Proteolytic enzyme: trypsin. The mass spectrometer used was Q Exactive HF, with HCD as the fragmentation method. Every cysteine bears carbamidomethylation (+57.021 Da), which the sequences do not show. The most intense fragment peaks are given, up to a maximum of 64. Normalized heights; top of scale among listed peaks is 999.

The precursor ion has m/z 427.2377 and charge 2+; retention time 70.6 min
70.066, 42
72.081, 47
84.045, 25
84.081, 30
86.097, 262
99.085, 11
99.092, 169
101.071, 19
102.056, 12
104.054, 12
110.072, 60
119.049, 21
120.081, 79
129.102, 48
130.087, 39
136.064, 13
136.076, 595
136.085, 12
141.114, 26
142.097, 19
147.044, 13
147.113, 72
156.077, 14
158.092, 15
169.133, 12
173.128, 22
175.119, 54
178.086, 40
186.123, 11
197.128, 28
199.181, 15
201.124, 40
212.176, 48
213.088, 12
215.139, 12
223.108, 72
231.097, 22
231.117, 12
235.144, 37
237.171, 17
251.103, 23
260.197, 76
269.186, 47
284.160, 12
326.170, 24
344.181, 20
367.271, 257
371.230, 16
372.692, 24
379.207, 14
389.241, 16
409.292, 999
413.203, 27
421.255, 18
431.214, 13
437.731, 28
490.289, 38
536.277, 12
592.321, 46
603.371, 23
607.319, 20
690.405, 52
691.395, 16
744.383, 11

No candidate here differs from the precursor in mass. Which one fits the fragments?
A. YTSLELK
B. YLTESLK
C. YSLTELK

C (YSLTELK).

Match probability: 99%
Annotated peaks:
imm. E-18 84.05
imm. K-17 84.08
imm. L/I 86.10
imm. E 102.06
y1-18 129.10
y1-17 130.09
imm. Y 136.08
y1 147.11
a2 223.11
b2 251.10
y2 260.20
LTE-18 internal 326.17
LTE internal 344.18
y3-18 371.23
y3 389.24
SLTE internal 431.21
y4 490.29
y5 603.37
y6 690.41